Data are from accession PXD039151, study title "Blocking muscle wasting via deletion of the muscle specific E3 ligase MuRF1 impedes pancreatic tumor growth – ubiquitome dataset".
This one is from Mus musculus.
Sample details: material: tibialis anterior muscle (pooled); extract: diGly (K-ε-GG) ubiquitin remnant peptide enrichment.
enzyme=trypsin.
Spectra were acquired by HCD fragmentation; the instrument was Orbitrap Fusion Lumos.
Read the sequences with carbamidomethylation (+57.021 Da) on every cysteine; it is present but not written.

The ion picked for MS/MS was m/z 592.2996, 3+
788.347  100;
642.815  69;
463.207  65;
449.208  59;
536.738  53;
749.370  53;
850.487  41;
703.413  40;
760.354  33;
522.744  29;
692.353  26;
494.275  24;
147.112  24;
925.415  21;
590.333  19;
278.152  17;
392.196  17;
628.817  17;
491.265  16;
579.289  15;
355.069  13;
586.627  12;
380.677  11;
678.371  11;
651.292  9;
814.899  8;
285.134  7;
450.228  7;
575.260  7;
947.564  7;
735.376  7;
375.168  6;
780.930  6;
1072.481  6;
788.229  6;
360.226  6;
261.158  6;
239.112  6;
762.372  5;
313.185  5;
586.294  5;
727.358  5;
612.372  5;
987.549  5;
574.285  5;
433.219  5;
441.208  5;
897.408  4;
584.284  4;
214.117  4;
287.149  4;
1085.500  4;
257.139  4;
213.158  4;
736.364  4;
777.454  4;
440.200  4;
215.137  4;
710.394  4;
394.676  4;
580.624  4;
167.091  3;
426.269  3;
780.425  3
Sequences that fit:
1. FREW(diox)HHFLVVNMK (0.90)
Chemical formula: C83H119N23O19S | Backbone bonds with an ion: 11 of 12 | Measured neutral mass: 1773.877 Da
Peak assignments: 147.112 = y1; 213.158 = int(LV); 214.117 = int(VN); 257.139 = int(HF-CO); 261.158 = int(FL); 278.152 = y2; 285.134 = int(HF); 287.149 = b2-NH3; 313.185 = int(VVN); 360.226 = int(FLV); 375.168 = y3-NH3; 392.196 = y3; 394.676 = b5 2+; 426.269 = int(LVVN); 433.219 = b3; 463.207 = b6 2+; 491.265 = y4; 494.275 = y8 2+; 536.738 = b7 2+; 584.284 = b8-H2O 2+; 586.294 = parent-H2O 3+; 586.627 = parent-NH3 3+; 590.333 = y5; 642.815 = b9 2+; 651.292 = b4; 692.353 = b10 2+; 703.413 = y6; 727.358 = y11-H2O 2+; 736.364 = y11 2+; 749.370 = b11 2+; 760.354 = a5; 788.347 = b5; 814.899 = b12 2+; 850.487 = y7; 897.408 = a6; 925.415 = b6; 987.549 = y8; 1072.481 = b7